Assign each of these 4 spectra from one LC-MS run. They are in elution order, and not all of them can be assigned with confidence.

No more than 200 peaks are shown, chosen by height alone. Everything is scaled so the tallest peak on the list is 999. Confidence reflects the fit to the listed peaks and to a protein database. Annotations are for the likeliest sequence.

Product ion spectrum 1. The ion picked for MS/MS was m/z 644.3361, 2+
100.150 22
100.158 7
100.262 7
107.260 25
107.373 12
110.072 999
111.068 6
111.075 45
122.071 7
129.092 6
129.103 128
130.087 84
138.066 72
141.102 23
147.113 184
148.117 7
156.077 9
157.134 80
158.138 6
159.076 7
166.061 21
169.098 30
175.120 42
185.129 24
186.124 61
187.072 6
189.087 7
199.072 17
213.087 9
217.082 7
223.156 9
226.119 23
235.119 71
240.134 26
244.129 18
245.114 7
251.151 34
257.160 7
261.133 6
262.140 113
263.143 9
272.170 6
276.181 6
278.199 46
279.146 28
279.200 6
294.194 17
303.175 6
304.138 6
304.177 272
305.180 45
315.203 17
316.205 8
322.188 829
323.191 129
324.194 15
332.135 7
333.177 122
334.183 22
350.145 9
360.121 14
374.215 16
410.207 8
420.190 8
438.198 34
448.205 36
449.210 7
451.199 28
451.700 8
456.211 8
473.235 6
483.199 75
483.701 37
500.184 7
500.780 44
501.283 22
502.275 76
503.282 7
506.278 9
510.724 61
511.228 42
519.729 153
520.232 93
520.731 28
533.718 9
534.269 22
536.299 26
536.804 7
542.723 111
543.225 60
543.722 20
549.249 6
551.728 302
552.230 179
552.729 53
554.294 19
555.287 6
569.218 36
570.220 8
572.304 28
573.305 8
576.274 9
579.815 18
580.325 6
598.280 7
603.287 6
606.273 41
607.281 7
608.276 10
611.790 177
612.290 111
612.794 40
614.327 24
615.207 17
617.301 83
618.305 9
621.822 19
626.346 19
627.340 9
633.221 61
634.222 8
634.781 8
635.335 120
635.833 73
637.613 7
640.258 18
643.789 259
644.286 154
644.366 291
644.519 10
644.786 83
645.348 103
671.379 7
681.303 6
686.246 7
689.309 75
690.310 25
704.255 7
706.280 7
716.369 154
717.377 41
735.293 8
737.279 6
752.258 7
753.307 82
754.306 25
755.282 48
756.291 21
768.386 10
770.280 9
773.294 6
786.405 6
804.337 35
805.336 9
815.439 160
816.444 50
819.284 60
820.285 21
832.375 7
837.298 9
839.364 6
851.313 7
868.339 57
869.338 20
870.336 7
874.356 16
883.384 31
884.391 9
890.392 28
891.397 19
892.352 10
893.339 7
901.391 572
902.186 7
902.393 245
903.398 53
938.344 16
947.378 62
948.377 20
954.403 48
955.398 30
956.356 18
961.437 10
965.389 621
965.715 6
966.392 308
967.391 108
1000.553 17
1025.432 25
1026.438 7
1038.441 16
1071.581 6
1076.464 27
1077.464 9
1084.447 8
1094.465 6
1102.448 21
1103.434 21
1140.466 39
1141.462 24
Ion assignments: 175.120 y1 +R, 303.175 y2 +Q, 374.215 y3 +A, 502.275 y4 +Q, 617.301 y5 +D, 716.369 y6 +V, 815.439 y7 +V, 1000.553 y8 +K[Carbamidomethyl], 500.780 y8(2+), 1071.581 y9 +A, 536.299 y9(2+), 579.815 y10(2+) +S, 217.082 b2 +ES, 473.235 b4 +AK[Carbamidomethyl], 572.304 b5 +V, 671.379 b6 +V, 786.405 b7 +D, 199.072 b2-18, 456.211 b4-17, 554.294 b5-18, 768.386 b7-18, 189.087 a2, 635.335 precursor-18(2+), 501.283 y8(2+) 13C, 503.282 y4 13C, 536.804 y9(2+) 13C, 573.305 b5 13C, 618.305 y5 13C, 635.833 precursor-18(2+) 13C, 717.377 y6 13C, 816.444 y7 13C
Rank 1: ESAK[Carbamidomethyl]VVDQAQR
ID confidence: 40%

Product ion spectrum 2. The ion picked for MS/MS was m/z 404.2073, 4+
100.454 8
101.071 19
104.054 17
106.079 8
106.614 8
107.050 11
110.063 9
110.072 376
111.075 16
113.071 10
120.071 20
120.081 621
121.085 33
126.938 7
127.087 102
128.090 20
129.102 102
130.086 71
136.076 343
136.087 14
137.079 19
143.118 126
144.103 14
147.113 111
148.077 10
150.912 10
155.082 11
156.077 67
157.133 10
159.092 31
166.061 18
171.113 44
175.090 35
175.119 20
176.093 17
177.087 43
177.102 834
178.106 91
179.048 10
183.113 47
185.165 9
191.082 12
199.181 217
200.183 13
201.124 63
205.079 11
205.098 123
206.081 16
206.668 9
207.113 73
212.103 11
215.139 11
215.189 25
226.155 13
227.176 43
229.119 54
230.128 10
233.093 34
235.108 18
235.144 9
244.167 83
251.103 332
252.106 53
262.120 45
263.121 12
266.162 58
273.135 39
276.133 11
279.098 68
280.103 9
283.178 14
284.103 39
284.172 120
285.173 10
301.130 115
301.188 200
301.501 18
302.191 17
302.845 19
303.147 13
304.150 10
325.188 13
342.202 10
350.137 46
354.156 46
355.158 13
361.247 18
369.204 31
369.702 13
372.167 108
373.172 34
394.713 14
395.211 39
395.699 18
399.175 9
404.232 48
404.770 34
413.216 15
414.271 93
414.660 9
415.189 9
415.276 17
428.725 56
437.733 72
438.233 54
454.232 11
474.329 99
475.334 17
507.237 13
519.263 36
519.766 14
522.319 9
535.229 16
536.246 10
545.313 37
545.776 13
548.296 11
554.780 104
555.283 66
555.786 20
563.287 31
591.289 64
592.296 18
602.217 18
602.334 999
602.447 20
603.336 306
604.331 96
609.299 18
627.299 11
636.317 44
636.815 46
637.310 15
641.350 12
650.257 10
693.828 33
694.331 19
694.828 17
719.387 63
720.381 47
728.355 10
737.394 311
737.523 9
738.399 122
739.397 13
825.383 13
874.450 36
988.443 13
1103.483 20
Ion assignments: 147.113 y1 +K, 284.172 y2 +H, 413.216 y3 +E, 207.113 y3(2+), 737.394 y6 +PNL, 369.204 y6(2+), 874.450 y7 +H, 437.733 y7(2+), 519.263 y8(2+) +Y, 554.780 y9(2+) +A, 636.317 y10(2+) +Y, 693.828 y11(2+) +D, 227.176 b2 +LL, 342.202 b3 +D, 129.102 y1-18, 130.086 y1-17, 266.162 y2-18, 395.211 y3-18, 719.387 y6-18, 720.381 y6-17, 428.725 y7-18(2+), 545.776 y9-18(2+), 627.299 y10-18(2+), 199.181 a2, 325.188 int PNL, 350.137 int DYA, 372.167 int AYH, 454.232 int PNLE, 535.229 int YAYH, 591.289 int PNLEH, 110.072 imm. H, 136.076 imm. Y, 111.075 imm. H 13C, 137.079 imm. Y 13C, 200.183 a2 13C, 285.173 y2 13C, 369.702 y6(2+) 13C, 373.172 int AYH 13C, 438.233 y7(2+) 13C, 519.766 y8(2+) 13C, 555.283 y9(2+) 13C, 555.786 y9(2+) 13C2, 592.296 int PNLEH 13C, 636.815 y10(2+) 13C, 694.331 y11(2+) 13C, 694.828 y11(2+) 13C2, 738.399 y6 13C, 739.397 y6 13C2
Rank 1: LLDYAYHPNLEHK picked at isotope +1
ID confidence: 99%
Bonds covered: 9 of 12
Protein: Zinc finger CCCH-type containing 7A (ZC3H7A, A0A8V0ZLR8)
Protein positions: 458-470
Species: Gallus gallus
Order not fixed by the main ion series: P8-L10

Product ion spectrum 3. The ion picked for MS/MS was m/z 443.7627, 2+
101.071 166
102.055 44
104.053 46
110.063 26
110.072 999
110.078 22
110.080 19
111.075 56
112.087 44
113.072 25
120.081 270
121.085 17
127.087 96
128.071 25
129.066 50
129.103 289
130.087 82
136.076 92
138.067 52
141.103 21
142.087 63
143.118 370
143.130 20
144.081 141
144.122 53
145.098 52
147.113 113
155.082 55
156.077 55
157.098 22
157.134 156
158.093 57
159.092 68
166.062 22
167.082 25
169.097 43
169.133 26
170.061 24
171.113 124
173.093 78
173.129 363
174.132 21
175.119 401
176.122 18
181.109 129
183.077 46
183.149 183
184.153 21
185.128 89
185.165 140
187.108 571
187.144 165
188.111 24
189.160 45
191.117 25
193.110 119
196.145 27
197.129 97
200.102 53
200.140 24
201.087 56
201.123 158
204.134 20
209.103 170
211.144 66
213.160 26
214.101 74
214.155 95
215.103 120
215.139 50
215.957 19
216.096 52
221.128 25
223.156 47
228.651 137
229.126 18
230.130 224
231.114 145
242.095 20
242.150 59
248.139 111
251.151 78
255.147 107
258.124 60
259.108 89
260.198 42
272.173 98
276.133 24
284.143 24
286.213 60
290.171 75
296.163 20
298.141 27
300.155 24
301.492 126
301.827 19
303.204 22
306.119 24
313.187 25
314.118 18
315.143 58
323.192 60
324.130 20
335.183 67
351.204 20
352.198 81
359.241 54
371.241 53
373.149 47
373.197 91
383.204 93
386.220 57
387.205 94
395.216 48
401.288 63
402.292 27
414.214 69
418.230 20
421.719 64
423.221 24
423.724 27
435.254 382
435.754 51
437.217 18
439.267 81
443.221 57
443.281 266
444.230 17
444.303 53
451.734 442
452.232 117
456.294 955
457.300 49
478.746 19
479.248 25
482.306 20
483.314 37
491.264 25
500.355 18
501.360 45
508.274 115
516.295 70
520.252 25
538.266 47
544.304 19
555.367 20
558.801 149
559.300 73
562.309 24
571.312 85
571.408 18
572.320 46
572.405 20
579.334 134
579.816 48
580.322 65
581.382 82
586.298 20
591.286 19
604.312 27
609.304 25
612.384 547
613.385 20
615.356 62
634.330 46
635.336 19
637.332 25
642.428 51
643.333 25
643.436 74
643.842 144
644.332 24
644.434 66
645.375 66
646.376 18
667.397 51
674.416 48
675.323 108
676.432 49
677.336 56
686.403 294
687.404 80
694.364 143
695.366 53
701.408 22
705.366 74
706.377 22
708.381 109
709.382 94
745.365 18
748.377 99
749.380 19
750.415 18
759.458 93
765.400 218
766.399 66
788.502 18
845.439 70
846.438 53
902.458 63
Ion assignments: none
Rank 1: no confident match

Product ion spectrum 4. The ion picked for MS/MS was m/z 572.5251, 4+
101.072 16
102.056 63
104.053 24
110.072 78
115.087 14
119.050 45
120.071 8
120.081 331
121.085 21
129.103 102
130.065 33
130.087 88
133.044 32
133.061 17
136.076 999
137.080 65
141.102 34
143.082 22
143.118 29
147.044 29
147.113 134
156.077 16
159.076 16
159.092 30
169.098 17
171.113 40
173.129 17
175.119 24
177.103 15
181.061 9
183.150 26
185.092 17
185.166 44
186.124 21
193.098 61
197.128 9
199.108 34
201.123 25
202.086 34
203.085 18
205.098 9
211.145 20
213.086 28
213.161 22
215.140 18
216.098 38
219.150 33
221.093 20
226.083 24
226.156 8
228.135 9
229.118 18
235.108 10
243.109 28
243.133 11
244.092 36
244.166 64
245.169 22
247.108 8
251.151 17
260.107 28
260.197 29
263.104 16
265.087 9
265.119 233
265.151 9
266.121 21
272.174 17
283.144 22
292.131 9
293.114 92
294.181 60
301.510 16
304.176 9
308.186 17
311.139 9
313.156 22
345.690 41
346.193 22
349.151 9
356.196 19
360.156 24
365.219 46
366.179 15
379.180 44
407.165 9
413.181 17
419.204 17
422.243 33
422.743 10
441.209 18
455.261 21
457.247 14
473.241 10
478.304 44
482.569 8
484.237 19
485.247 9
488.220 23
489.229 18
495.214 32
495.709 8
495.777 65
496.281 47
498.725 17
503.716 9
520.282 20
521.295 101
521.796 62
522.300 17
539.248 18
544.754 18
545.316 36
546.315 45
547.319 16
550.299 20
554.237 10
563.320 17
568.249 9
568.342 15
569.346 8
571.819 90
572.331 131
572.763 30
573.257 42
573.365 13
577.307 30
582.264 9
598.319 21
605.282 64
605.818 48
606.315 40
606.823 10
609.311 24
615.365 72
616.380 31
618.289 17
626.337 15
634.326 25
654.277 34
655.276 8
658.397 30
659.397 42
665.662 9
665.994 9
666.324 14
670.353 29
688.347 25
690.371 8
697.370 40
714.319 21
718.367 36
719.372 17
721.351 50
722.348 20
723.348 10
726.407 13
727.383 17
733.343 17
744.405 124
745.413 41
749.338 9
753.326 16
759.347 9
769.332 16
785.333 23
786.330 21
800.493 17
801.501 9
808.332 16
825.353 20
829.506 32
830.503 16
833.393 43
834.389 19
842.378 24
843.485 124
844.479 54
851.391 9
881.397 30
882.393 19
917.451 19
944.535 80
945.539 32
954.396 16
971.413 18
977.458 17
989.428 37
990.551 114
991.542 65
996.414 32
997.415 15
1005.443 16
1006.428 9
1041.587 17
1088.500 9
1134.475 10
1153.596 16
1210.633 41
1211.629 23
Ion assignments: 147.113 y1 +K, 294.181 y2 +F, 365.219 y3 +A, 478.304 y4 +L, 615.365 y5 +H, 308.186 y5(2+), 744.405 y6 +E, 843.485 y7 +V, 422.243 y7(2+), 990.551 y8 +F, 495.777 y8(2+), 1153.596 y9 +Y, 577.307 y9(2+), 1210.633 y10 +G, 605.818 y10(2+), 665.662 y17(3+), 293.114 b2 +YE, 407.165 b3 +N, 1006.428 b8, 503.716 b8(2+), 1134.475 b10 +AG, 129.103 y1-18, 130.087 y1-17, 726.407 y6-18, 727.383 y6-17, 718.367 y13-17(2+), 265.119 a2, 193.098 int GY-28, 201.123 int VE-28, 216.098 int EN-28, 221.093 int GY, 226.083 int EN-18, 229.118 int VE, 243.109 int NGA, 244.092 int EN, 251.151 int HL, 283.144 int YF-28, 292.131 int AGY, 311.139 int YF, 349.151 int GAGY, 366.179 int VEH, 539.248 int YFVE, 102.056 imm. E, 110.072 imm. H, 120.081 imm. F, 136.076 imm. Y, 121.085 imm. F 13C, 137.080 imm. Y 13C, 266.121 a2 13C, 422.743 y7(2+) 13C, 496.281 y8(2+) 13C, 606.315 y10(2+) 13C, 665.994 y17(3+) 13C, 666.324 y17(3+) 13C2, 745.413 y6 13C, 1211.629 y10 13C
Rank 1: YENEK[Carbamidomethyl]NNGAGYFVEHLAFK
ID confidence: 65%
Competing matches: YENE[Carbamidomethyl]KNNGAGYFVEHLAFK - 5%
Same sequence; the site is what is uncertain.

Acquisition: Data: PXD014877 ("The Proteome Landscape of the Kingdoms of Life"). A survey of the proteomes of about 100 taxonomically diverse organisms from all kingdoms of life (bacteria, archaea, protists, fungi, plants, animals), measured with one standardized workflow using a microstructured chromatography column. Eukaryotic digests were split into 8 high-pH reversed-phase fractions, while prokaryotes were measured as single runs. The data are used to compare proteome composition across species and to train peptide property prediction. Sample details: organism: Gallus gallus; fraction: high-pH fraction 7. The enzyme used for digestion was trypsin. MS/MS on Q Exactive, fragmentation by HCD.